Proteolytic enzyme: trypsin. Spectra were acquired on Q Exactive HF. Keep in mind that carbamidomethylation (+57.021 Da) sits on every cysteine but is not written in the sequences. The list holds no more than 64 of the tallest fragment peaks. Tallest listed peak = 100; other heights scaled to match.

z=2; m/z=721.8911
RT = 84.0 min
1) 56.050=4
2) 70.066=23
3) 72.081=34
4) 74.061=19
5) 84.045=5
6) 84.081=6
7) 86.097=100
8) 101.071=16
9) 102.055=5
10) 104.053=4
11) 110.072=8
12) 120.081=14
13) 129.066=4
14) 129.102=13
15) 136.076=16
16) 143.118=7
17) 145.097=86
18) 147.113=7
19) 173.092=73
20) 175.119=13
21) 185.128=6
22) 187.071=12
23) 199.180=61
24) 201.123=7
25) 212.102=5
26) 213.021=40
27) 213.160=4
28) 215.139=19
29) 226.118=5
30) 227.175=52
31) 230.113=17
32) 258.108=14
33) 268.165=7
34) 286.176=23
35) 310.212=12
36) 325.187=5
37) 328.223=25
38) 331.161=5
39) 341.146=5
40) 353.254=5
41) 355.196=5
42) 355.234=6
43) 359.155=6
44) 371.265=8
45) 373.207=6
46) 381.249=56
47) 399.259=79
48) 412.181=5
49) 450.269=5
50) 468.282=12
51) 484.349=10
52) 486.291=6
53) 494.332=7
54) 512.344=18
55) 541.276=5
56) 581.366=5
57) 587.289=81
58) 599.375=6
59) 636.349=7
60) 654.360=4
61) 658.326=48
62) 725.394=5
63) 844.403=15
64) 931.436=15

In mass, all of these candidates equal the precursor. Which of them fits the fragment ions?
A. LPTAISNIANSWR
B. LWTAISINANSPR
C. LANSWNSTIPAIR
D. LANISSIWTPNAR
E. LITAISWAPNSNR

Answer E: LITAISWAPNSNR.

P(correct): 99%
Assigned peaks:
| m/z | ion |
|---|---|
| 175.119 | y1 |
| 587.289 | y5 |
| 658.326 | y6 |
| 844.403 | y7 |
| 931.436 | y8 |
| 227.175 | b2 |
| 328.223 | b3 |
| 399.259 | b4 |
| 512.344 | b5 |
| 599.375 | b6 |
| 310.212 | b3-H2O |
| 381.249 | b4-H2O |
| 494.332 | b5-H2O |
| 581.366 | b6-H2O |
| 199.180 | a2 |
| 371.265 | a4 |
| 484.349 | a5 |
| 145.097 | TA-CO internal |
| 173.092 | TA internal |
| 185.128 | AI internal |
| 201.123 | IS internal |
| 212.102 | PN internal |
| 215.139 | IT internal |
| 268.165 | ITA-H2O internal |
| 286.176 | ITA internal |
| 373.207 | TAIS internal |
| 70.066 | immonium P |
| 74.061 | immonium T |
| 86.097 | immonium L/I |